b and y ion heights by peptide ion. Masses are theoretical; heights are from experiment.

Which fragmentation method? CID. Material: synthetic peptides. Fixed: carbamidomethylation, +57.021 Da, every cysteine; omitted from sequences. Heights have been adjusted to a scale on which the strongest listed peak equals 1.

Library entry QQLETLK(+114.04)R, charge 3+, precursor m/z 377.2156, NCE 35
175.119: 0.200 [y1]
257.124: 0.040 [b2]
380.719: 0.150 [y5++]
417.257: 0.860 [y2]
437.261: 0.520 [y6++]
478.264: 0.010 [b7++]
499.251: 1.000 [b4]
530.341: 0.200 [y3]
600.299: 0.130 [b5]
631.389: 0.140 [y4]
713.383: 0.020 [b6]
760.431: 0.020 [y5]

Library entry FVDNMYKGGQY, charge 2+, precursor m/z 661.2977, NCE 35
247.144: 0.160 [b2]
310.140: 0.070 [y2]
362.171: 0.100 [b3]
367.161: 0.040 [y3]
424.183: 0.130 [y4]
476.214: 0.090 [b4]
506.731: 0.020 [b9++]
538.229: 0.080 [y9++]
552.278: 0.460 [y5]
570.761: 0.550 [b10++]
587.763: 0.020 [y10++]
607.254: 0.500 [b5]
715.341: 1.000 [y6]
770.318: 0.270 [b6]
846.381: 0.190 [y7]
898.413: 0.220 [b7]
955.434: 0.030 [b8]
960.424: 0.190 [y8]
1012.456: 0.150 [b9]
1075.451: 0.750 [y9]
1140.514: 0.190 [b10]
1174.520: 0.020 [y10]

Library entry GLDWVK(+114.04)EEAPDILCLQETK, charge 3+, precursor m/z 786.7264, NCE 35
248.160: 0.020 [y2]
286.140: 0.060 [b3]
309.676: 0.020 [y5++]
377.203: 0.080 [y3]
389.692: 0.030 [y6++]
407.216: 0.020 [b6++]
446.234: 0.020 [y7++]
472.219: 0.070 [b4]
502.776: 0.040 [y8++]
505.262: 0.120 [y4]
536.259: 0.030 [b8++]
560.289: 0.040 [y9++]
571.287: 0.200 [b5]
571.777: 0.170 [b9++]
608.816: 1.000 [y10++]
618.346: 0.130 [y5]
620.304: 0.060 [b10++]
644.334: 0.350 [y11++]
677.817: 0.070 [b11++]
708.856: 0.100 [y12++]
734.359: 0.240 [b12++]
773.377: 0.150 [y13++]
778.376: 0.450 [y6]
813.425: 0.120 [b6]
870.917: 0.080 [b14++]
891.460: 0.210 [y7]
894.446: 0.340 [y14++]
927.459: 0.090 [b15++]
942.468: 0.080 [b7]
943.980: 0.410 [y15++]
991.488: 0.090 [b16++]
1004.544: 0.060 [y8]
1037.020: 0.220 [y16++]
1056.009: 0.060 [b17++]
1071.510: 0.140 [b8]
1094.533: 0.140 [y17++]
1106.533: 0.100 [b18++]
1119.571: 0.050 [y9]
1142.548: 0.340 [b9]
1151.075: 0.010 [y18++]
1216.624: 0.130 [y10]
1239.600: 0.010 [b10]
1287.661: 0.030 [y11]

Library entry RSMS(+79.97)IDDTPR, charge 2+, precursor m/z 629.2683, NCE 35
244.140: 0.080 [b2]
272.172: 0.120 [y2]
302.140: 0.010 [y5++]
328.135: 0.020 [b5++]
358.682: 0.030 [y6++]
373.219: 1.000 [y3]
375.181: 0.060 [b3]
442.181: 0.150 [y7++]
443.162: 0.040 [b7++]
488.246: 0.640 [y4]
493.686: 0.020 [b8++]
507.702: 0.040 [y8++]
542.179: 0.050 [b4]
551.218: 0.030 [y9++]
603.273: 0.270 [y5]
716.357: 0.080 [y6]
770.290: 0.300 [b6]
883.356: 0.030 [y7]
885.317: 0.460 [b7]
986.365: 0.050 [b8]
1014.396: 0.030 [y8]
1083.418: 0.100 [b9]
1101.428: 0.020 [y9]

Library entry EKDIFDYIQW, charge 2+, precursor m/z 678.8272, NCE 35
205.097: 0.290 [y1]
258.145: 0.040 [b2]
317.166: 0.020 [b5++]
333.156: 0.330 [y2]
373.172: 0.050 [b3]
374.679: 0.030 [b6++]
446.240: 0.460 [y3]
456.211: 0.170 [b7++]
486.256: 0.130 [b4]
512.753: 0.110 [b8++]
576.782: 1.000 [b9++]
609.303: 0.240 [y4]
614.306: 0.100 [y9++]
633.324: 0.240 [b5]
724.330: 0.160 [y5]
748.351: 0.220 [b6]
871.398: 0.240 [y6]
911.415: 0.560 [b7]
984.483: 0.040 [y7]
1024.499: 0.340 [b8]
1099.510: 0.040 [y8]
1152.557: 0.780 [b9]

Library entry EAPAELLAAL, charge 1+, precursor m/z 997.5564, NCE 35
298.140: 0.020 [b3]
500.344: 0.010 [y5]
611.304: 0.050 [b6]
724.388: 0.180 [b7]
795.425: 0.460 [b8]
797.477: 0.100 [y8]
866.462: 1.000 [b9]